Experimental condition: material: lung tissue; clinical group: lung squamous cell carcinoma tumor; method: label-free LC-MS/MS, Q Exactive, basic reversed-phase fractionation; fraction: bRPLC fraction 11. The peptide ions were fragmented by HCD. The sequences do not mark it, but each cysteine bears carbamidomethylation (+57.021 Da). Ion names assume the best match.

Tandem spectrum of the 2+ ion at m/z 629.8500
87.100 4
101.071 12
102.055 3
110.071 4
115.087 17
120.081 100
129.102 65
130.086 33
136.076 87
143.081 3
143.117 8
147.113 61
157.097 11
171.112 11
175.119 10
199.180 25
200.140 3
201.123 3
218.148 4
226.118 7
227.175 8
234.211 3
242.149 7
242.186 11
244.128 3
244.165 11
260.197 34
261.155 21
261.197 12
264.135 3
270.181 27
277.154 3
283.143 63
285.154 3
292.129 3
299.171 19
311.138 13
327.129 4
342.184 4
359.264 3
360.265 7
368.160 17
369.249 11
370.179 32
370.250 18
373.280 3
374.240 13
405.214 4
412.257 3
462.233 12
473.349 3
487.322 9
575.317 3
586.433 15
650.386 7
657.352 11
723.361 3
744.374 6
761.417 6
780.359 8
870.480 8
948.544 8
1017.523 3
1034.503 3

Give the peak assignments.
{"147.113": "y1 +K", "261.155": "y2 +N", "374.240": "y3 +L", "487.322": "y4 +I", "650.386": "y5 +Y", "948.544": "y8 +GLQ", "311.138": "b2 +FY", "368.160": "b3 +G", "129.102": "y1-H2O", "130.086": "y1-NH3", "244.128": "y2-NH3", "761.417": "y6-NH3", "283.143": "a2", "143.117": "GL-CO internal", "171.112": "GL internal", "199.180": "IL-CO internal", "227.175": "IL internal", "242.149": "LQ internal", "264.135": "QY-CO internal", "277.154": "YI internal", "292.129": "QY internal", "299.171": "GLQ internal", "405.214": "LQY internal", "462.233": "YGLQ internal", "101.071": "imm Q", "120.081": "imm F", "136.076": "imm Y"}

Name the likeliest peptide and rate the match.
FYGLQYILNK
Chance of being right: 0.90